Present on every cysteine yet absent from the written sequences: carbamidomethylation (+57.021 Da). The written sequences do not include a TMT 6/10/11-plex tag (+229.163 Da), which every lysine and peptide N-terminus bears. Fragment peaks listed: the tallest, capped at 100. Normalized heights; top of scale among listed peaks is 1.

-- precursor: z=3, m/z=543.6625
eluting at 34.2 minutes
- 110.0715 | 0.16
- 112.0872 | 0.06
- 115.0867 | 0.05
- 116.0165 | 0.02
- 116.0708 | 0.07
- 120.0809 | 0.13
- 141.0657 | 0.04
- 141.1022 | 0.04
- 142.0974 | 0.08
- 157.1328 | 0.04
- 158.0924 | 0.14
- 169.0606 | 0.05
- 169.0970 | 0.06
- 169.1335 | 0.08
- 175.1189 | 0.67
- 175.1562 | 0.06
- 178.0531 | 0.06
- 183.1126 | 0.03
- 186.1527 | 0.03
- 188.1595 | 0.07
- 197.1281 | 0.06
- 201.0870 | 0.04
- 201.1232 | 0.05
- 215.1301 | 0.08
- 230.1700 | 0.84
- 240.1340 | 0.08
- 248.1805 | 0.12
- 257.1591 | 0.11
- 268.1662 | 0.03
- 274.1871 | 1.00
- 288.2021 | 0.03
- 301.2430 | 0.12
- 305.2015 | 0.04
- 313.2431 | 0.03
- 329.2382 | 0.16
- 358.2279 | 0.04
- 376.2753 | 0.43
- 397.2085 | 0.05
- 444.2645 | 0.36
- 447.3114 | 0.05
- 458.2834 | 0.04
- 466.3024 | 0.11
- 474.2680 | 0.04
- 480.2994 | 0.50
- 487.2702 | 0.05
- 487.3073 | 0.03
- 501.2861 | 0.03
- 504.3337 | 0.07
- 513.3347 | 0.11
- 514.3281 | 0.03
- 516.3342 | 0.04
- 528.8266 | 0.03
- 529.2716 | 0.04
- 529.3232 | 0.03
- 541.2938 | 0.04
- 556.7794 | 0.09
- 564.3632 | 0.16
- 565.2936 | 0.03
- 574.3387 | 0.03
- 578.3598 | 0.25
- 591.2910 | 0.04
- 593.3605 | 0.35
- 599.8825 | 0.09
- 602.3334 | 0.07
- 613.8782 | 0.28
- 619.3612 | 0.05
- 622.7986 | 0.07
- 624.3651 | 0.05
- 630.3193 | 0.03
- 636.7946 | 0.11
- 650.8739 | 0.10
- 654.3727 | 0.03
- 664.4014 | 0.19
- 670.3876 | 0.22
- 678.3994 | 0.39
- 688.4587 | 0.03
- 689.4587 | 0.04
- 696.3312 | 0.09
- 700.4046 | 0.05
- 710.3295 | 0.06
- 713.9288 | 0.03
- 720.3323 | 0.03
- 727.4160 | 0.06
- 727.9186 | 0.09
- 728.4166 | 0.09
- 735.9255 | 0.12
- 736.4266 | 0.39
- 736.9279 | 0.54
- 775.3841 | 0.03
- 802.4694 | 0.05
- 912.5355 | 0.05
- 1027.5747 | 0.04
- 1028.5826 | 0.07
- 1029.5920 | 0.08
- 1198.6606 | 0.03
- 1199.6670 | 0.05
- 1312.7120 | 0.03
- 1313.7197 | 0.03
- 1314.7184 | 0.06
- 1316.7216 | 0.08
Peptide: VDGTKPVAEVR (prob. 0.99)
Mods: only the fixed ones; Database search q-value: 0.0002; Measured neutral mass: 1627.966 Da; Order not shown by the fragments: none
Explained peaks: R-NH3 immonium = 112.09, y1-NH3 = 158.09, internal PV-CO = 169.13, y1 = 175.12, internal PV = 197.13, internal AE = 201.09, whole tag = 230.17, y2-NH3 = 257.16, internal PVA = 268.17, y2 = 274.19, a1 = 301.24, b1 = 329.24, internal PVAE = 397.21, b2 = 444.26, y4 = 474.27, b5++ = 480.30, b3 = 501.29, y7++ = 514.33, internal GTK = 516.33, b6++ = 528.83, b6++ iso1 = 529.32, a4 = 574.34, b7++ = 578.36, y9++ = 593.36, b4 = 602.33, b8++ = 613.88, y10++ = 650.87, y6 = 670.39, b9++ = 678.40

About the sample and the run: Digestion of the proteins employed trypsin.